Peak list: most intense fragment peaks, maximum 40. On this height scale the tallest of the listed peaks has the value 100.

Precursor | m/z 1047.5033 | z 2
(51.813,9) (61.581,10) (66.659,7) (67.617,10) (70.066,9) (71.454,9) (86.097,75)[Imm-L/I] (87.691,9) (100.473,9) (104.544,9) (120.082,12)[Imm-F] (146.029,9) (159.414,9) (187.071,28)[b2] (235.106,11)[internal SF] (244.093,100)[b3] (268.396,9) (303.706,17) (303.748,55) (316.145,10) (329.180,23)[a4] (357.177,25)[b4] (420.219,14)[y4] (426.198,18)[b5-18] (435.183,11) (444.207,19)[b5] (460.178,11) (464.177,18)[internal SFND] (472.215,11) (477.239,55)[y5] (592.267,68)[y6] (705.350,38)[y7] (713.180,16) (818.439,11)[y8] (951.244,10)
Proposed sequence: DAGLSFNDIDEVILN[Deamidated]GGSTR
Reliability: 90%
Mods: deamidation on N15 | Calculated monoisotopic mass: 2092.9913 Da | Error: +0.4 ppm | Bond coverage: 9 of 19 | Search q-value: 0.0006 | Organism: Fructobacillus tropaeoli | Observed mass: 2092.992 Da

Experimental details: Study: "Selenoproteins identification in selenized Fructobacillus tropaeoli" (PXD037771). Derived from Fructobacillus tropaeoli. The study examines how the lactic acid bacterium Fructobacillus tropaeoli CRL 2034 makes selenoproteins. Cells were grown with 0 or 5 ppm selenium, and their cell-free extracts were separated by size-exclusion chromatography with selenium detection by ICP-MS. The main selenium peak was then digested and analysed by shotgun proteomics. Sample details: strain: CRL 2034; material: cell-free extract; medium: MRSf; time: 24 h growth; extract: size-exclusion chromatography selenium peak fraction, trypsin digest. Peptides were produced with trypsin as the protease. Fragment spectra were generated by HCD and measured on Q Exactive HF.